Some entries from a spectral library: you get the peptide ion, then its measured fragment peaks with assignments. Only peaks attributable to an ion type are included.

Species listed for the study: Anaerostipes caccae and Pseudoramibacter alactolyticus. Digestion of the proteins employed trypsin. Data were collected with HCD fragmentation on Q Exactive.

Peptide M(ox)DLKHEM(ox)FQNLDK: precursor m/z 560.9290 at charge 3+
129.102,999 [y1-18]
262.139,699 [y2]
147.113,685 [y1]
130.086,546 [y1-17]
764.393,499 [y6]
120.081,492 [imm. F]
489.266,420 [y4]
600.297,305 [y5-17]
617.327,275 [y5]
263.069,231 [b2]
375.224,202 [y3]
623.298,194 [b5-18]
847.431,185 [y7-64]
589.272,184 [y9(2+)]
267.109,165 [internal-HE]
557.272,163 [y9-64(2+)]
976.467,163 [y8-64]
376.154,159 [b3]
1113.532,156 [y9-64]
709.859,155 [y11(2+)]
276.133,151 [internal-FQ]
653.318,148 [y10(2+)]
767.372,147 [y12(2+)]
911.429,142 [y7]
199.071,138 [b2-64]
244.129,138 [y2-18]
1040.465,133 [y8]
312.153,132 [b5-18(2+)]
599.311,130 [y5-18]
245.113,129 [y2-17]
539.598,108 [precursor-64(3+)]
735.374,105 [y12-64(2+)]
770.348,97 [b6]
390.178,93 [internal-FQN]
243.108,93 [internal-QN]
228.134,86 [internal-NL]
ID confidence: confident, 99%